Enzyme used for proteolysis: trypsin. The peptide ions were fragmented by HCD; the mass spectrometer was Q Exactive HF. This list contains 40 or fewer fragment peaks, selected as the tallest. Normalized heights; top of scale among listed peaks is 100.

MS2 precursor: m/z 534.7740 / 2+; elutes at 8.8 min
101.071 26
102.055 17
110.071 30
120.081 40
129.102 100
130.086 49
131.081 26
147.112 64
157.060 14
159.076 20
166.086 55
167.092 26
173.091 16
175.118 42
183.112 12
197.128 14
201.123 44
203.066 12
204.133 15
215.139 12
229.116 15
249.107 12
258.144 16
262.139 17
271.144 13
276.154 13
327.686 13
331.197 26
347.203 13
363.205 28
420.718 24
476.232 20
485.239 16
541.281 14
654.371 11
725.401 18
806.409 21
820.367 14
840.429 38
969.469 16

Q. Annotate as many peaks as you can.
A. 175.118 = y1, 347.203 = y3, 541.281 = y4, 271.144 = y4++, 654.371 = y5, 327.686 = y5++, 725.401 = y6, 363.205 = y6++, 840.429 = y7, 420.718 = y7++, 969.469 = y8, 485.239 = y8++, 229.116 = b2, 262.139 = y4-H2O++, 476.232 = y8-H2O++, 201.123 = a2, 102.055 = Imm-E, 110.071 = Imm-H

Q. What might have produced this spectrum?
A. VEDALH(+57.02)ATR (confidence 90%)

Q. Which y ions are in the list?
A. y1, y3, y4, y5, y6, y7 and y8.

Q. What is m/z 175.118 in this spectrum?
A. You are looking at y1 at m/z 175.118, which corresponds to the last residue (R), charge 1+.

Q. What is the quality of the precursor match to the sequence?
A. The theoretical m/z is 534.7753, which gives an error of -2.4 ppm.